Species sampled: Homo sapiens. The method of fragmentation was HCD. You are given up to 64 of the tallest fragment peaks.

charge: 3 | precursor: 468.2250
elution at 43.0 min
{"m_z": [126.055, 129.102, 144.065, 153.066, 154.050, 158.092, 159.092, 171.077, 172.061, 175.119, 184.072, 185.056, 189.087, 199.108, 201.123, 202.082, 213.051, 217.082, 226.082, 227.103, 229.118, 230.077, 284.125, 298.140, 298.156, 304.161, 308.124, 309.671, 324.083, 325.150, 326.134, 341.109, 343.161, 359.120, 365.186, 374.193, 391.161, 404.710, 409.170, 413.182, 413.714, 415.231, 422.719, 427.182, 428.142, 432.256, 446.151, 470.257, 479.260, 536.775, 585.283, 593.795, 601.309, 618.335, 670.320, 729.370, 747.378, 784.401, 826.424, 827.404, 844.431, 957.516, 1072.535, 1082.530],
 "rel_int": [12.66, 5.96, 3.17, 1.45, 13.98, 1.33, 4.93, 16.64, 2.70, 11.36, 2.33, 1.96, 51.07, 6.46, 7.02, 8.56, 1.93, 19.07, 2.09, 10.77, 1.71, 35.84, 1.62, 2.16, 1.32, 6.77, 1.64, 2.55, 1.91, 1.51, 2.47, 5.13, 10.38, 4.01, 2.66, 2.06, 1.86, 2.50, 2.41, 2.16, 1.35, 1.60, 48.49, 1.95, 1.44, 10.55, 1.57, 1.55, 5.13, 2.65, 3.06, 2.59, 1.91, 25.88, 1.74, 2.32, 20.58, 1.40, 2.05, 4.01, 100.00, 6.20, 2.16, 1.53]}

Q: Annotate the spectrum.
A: y1-NH3 158.092, Imm-W 159.092, y1 175.119, a2 189.087, PE-CO internal 199.108, DL-CO internal 201.123, ND-CO internal 202.082, b2 217.082, PE internal 227.103, DL internal 229.118, ND internal 230.077, y2 304.161, y4²⁺ 309.671, END-H2O internal 341.109, NDL internal 343.161, END internal 359.120, y5-H2O²⁺ 365.186, y5²⁺ 374.193, PEW internal 413.182, y6-H2O²⁺ 413.714, y3-NH3 415.231, y6²⁺ 422.719, b4-H2O 428.142, y3 432.256, b4 446.151, y7-H2O²⁺ 470.257, y7²⁺ 479.260, y8²⁺ 536.775, y9-NH3²⁺ 585.283, y9²⁺ 593.795, y4-NH3 601.309, y4 618.335, PEWKE internal 670.320, y5-H2O 729.370, y5 747.378, y6-H2O 826.424, y6-NH3 827.404, y6 844.431, y7 957.516, y8 1072.535

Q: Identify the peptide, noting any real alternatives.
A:
1) SENDLPEWKER 99%

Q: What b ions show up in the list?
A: b2 and b4.

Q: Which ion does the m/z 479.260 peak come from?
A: m/z 479.260 is identified as y7²⁺, representing the last 7 residues (LPEWKER), charge 2+.

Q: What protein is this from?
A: Ran-specific GTPase-activating protein (RANBP1, P43487), residues 60 to 70.

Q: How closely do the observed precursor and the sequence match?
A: The computed m/z is 468.2248; the error is therefore +0.5 ppm.